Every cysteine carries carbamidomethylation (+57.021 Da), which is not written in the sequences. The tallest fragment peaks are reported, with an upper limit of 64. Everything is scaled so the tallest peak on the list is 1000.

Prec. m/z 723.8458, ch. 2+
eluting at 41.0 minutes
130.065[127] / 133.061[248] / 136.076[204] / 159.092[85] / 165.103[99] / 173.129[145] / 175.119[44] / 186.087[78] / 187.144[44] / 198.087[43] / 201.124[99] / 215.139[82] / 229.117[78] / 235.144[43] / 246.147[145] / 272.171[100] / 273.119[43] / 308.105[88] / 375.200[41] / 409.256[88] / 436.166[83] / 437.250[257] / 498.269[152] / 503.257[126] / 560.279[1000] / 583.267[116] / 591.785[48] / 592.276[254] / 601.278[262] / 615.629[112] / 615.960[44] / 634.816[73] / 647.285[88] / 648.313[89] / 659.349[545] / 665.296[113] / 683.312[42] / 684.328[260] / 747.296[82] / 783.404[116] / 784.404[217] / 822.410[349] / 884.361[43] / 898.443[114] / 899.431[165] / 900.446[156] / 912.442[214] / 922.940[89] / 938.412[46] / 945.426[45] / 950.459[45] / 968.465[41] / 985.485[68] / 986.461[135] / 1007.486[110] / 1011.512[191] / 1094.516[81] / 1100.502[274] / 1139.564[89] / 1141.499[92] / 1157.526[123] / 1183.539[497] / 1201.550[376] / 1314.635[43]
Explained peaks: 175.119 y1, 272.171 y2, 498.269 y4, 684.328 y6, 783.404 y7, 912.442 y8, 1011.512 y9, 1139.564 y10, 308.105 b2, 436.166 b3
ID: FCQVEVGEPEPR (prob. 90%)
Elemental formula: C62H95N17O21S
Observed mass: 1445.677 Da
Residues the ladder does not order: F1-C2, G7-E8, P9-E10

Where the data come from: Protease used: trypsin. Mass spectrometer: Q Exactive. Fragmentation method: HCD.